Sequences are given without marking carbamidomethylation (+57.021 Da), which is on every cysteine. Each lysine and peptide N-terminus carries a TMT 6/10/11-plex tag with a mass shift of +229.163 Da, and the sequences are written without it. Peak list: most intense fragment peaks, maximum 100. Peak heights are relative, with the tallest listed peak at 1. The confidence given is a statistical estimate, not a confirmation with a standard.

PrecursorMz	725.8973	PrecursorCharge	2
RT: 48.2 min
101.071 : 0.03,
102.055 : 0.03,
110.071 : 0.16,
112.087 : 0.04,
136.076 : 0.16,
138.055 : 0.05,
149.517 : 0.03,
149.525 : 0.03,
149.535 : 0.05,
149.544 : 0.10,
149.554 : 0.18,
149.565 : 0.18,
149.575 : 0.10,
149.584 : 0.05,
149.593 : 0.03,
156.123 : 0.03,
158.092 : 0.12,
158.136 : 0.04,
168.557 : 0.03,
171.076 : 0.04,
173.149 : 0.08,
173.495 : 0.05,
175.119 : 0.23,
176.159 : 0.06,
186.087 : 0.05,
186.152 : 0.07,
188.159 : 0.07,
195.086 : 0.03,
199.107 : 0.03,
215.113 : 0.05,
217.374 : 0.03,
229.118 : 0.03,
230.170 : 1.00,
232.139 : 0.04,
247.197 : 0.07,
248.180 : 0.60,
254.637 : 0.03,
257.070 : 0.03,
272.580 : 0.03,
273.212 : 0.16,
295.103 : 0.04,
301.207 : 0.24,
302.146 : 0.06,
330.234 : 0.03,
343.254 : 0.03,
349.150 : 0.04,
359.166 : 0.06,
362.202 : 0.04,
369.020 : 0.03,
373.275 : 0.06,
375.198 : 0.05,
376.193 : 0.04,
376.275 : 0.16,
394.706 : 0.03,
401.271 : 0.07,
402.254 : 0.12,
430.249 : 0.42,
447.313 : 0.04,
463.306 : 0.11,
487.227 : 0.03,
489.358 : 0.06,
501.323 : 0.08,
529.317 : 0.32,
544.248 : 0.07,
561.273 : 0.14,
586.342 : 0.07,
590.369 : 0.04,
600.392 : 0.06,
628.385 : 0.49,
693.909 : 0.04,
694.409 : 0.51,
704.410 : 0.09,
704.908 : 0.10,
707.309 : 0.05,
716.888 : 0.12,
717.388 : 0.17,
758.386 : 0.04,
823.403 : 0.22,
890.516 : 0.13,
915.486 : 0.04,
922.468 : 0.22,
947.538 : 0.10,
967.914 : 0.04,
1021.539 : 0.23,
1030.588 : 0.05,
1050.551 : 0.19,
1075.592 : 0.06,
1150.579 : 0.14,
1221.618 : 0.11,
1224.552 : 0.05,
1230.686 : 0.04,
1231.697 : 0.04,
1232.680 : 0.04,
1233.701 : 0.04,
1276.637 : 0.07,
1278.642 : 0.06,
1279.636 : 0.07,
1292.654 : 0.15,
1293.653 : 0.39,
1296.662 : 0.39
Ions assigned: 175.119 y1; 232.139 y2; 376.193 y4; 561.273 y6; 823.403 y8; 922.468 y9; 1021.539 y10; 1150.579 y11; 301.207 b1; 430.249 b2; 529.317 b3; 628.385 b4; 890.516 b6; 947.538 b7; 1075.592 b8; 158.092 y1-NH3; 215.113 y2-NH3; 302.146 y3-NH3; 359.166 y4-NH3; 487.227 y5-NH3; 544.248 y6-NH3; 707.309 y7-NH3; 273.212 a1; 402.254 a2; 501.323 a3; 600.392 a4; 716.888 prec-H2O++; 717.388 prec-NH3++; 349.150 internal YGQ; 101.071 imm. Q; 102.055 imm. E; 112.087 imm. R-NH3; 136.076 imm. Y; 230.170 cleaved tag
Best hit: AEVVVYGQGSGR
Chance of being right: 0.99
Modifications: only the fixed ones | Formula: C60[13C]4H104N17[15N]O20 | Theoretical neutral mass: 1449.7779 Da | Explained intensity: 49% | Backbone bonds with an ion: 9 of 11 | Order taken from the database: V5-Y6, G9-S10

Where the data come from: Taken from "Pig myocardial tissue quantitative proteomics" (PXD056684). Source organism: Sus scrofa domesticus. Experimental condition: strain: Large White; material: myocardial tissue. Protease: trypsin. Instrument and fragmentation method: Orbitrap Fusion, HCD.